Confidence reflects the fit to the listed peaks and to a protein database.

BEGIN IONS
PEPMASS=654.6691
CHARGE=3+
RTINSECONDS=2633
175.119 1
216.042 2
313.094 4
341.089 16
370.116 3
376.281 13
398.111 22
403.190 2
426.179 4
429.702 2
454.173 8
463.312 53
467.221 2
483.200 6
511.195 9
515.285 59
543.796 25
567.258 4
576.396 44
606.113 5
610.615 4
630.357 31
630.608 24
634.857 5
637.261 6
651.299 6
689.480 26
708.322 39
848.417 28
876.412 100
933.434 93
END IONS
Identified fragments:
mz,ion
376.281,y1
463.312,y2
576.396,y3
689.480,y4
515.285,y6++
543.796,y7++
651.299,b4
708.322,b5
876.412,b7
933.434,b8
848.417,a7
313.094,internal PY(ph)-CO
341.089,internal PY(ph)
398.111,internal GPY(ph)
454.173,internal PY(ph)L
511.195,internal GPY(ph)L
567.258,internal PY(ph)LL
216.042,Y(ph) immonium
Peptide call: (tmt)-SC(cam)SSGPAGPY(ph)LLSK(tmt)
Estimated probability: 0.99
Alternatives: nothing close
Molecular formula: C77[13C]8H139N18[15N]2O28PS
Monoisotopic mass: 1960.9735 Da
Mass error: +6.1 ppm
Matched intensity: 85%
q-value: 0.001
Species: Homo sapiens
Stretches of unproven order: S1-S4, P6-A7, P9-Y10

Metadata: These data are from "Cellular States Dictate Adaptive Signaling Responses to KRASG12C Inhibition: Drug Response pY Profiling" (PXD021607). Source organism: Homo sapiens. Conditions of this sample: material: KRAS G12C lung cancer cell lines; genotype: KRAS G12C; extract: phosphotyrosine peptide enrichment (anti-pY-1000 and IMAC). Digestion protease: trypsin. MS instrument: Q Exactive.